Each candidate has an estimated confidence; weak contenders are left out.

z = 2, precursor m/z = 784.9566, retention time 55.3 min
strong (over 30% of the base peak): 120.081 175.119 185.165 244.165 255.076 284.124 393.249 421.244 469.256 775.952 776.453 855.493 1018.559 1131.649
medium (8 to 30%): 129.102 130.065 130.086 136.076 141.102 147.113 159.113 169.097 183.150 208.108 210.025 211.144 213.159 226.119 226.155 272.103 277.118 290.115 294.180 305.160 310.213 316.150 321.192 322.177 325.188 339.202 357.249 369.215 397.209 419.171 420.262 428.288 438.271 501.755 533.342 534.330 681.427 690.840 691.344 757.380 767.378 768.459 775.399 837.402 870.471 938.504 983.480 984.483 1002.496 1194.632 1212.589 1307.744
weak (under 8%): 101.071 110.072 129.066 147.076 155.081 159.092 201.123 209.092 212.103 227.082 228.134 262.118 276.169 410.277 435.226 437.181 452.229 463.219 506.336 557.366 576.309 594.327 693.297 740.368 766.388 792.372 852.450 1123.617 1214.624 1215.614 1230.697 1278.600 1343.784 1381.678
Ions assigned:
a1: 101.07
y1-H2O: 129.10
y1-NH3: 130.09
imm. Y: 136.08
y1: 147.11
internal PG: 155.08
internal PL-CO: 183.15
internal LV-CO: 185.17
b2-H2O: 208.11
b2-NH3: 209.09
internal PL: 211.14
internal LV: 213.16
b2: 226.12
y2-H2O: 226.16
internal GVA: 228.13
y2: 244.17
internal PLV: 310.21
b3-H2O: 321.19
b3-NH3: 322.18
internal PGVA: 325.19
b3: 339.20
y3: 357.25
y4-H2O: 410.28
b4-H2O: 420.26
b4-NH3: 421.24
y4: 428.29
b4: 438.27
b5-H2O: 533.34
b5-NH3: 534.33
y7: 681.43
y8: 768.46
p-H2O++: 775.95
p-NH3++: 776.45
y9: 855.49
b8-H2O: 870.47
y10: 1018.56
b11-H2O: 1123.62
y11: 1131.65
y12: 1230.70
b13-H2O: 1307.74
y13: 1343.78
Top candidate: QPLVIYSSPGVALPK
Conf.: 99%
Next best: nothing close
Mods: none; Formula: C74H121N17O20; Theoretical neutral mass: 1567.8974 Da; Intensity explained: 53%; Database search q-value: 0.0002; Protein match: Choline/carnitine acyltransferase domain-containing protein (CRAT, A0ABI7XV32); Location: 112-126

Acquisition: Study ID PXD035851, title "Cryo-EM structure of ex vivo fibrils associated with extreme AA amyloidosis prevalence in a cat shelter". Sampled organism(s): Felis catus. Recorded for this sample: strain: domestic short hair; material: kidney; health: AA amyloidosis with renal failure; setting: animal shelter. Digestion enzyme: trypsin. The spectra come from Q Exactive, and fragmentation was by HCD.